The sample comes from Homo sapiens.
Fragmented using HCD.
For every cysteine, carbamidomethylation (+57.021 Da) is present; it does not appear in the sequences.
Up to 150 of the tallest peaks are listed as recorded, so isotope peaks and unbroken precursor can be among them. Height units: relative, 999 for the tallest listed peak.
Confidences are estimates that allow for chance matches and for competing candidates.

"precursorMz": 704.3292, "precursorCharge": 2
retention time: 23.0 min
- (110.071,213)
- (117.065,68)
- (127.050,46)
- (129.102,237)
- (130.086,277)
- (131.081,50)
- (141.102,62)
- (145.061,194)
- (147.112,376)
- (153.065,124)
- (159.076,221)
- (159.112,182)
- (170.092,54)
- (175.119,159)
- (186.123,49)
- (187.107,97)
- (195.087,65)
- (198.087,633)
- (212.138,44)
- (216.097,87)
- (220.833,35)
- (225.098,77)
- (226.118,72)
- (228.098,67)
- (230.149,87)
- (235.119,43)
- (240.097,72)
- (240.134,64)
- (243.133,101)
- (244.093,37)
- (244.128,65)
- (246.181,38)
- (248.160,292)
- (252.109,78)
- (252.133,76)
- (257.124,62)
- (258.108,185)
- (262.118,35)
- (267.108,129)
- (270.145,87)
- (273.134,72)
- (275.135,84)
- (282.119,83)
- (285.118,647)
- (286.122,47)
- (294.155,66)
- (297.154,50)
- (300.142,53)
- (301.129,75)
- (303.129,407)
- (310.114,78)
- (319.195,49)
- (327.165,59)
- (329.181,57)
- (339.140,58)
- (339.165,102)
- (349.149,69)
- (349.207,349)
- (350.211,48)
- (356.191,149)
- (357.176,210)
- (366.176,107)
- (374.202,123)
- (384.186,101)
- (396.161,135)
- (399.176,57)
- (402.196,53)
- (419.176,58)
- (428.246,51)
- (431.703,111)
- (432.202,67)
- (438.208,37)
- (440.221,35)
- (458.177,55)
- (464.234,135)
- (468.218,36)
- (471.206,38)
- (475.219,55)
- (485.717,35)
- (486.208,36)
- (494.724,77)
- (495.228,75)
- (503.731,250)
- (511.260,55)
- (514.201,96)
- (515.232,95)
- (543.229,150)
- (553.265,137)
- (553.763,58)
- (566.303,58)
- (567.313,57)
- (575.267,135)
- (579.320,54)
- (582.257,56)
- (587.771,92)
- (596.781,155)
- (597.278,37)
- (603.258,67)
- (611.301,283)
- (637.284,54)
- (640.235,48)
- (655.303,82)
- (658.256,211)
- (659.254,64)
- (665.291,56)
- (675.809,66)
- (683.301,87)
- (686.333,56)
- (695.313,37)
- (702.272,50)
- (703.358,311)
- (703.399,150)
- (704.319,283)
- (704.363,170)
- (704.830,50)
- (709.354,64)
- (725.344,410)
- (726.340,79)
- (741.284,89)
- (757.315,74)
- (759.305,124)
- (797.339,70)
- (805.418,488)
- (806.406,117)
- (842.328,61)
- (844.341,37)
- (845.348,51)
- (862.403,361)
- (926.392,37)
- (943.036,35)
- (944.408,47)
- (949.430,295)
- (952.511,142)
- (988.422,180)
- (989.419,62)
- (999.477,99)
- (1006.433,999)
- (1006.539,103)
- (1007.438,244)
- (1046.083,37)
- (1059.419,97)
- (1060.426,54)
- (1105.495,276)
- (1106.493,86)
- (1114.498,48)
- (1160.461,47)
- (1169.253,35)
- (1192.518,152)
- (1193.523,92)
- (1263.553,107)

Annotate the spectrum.
147.112 y1 +K | 248.160 y2 +T | 349.207 y3 +T | 464.234 y4 +D | 611.301 y5 +F | 725.344 y6 +N | 862.403 y7 +H | 431.703 y7(2+) | 949.430 y8 +S | 475.219 y8(2+) | 503.731 y9(2+) +G | 553.265 y10(2+) +V | 596.781 y11(2+) +S | 145.061 b2 +GS | 216.097 b3 +A | 303.129 b4 +S | 402.196 b5 +V | 399.176 b9(2+) | 129.102 y1-H2O | 130.086 y1-NH3 | 230.149 y2-H2O | 494.724 y9-H2O(2+) | 587.771 y11-H2O(2+) | 127.050 b2-H2O | 198.087 b3-H2O | 285.118 b4-H2O | 384.186 b5-H2O | 665.291 b8-H2O | 117.065 a2 | 275.135 a4 | 374.202 a5 | 131.081 int SA-CO | 159.076 int SA | 159.112 int SV-CO | 187.107 int SV | 225.098 int SH | 226.118 int SVG-H2O | 244.128 int SVG | 252.109 int HN | 262.118 int NF | 282.119 int GSH | 339.140 int SHN | 396.161 int GSHN | 486.208 int SHNF | 514.201 int HNFD | 110.071 imm H | 286.122 b4-H2O iso1 | 350.211 y3 iso1 | 432.202 y7(2+) iso1 | 495.228 y9-H2O(2+) iso1 | 553.763 y10(2+) iso1 | 597.278 y11(2+) iso1

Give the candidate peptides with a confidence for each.
GSASVGSHNFDTTK
Posterior probability: 99%

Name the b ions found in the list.
b2, b3, b4, b5 and b9.

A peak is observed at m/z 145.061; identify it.
Assignment for m/z 145.061: b2, i.e. the first 2 residues (GS), charge 1+.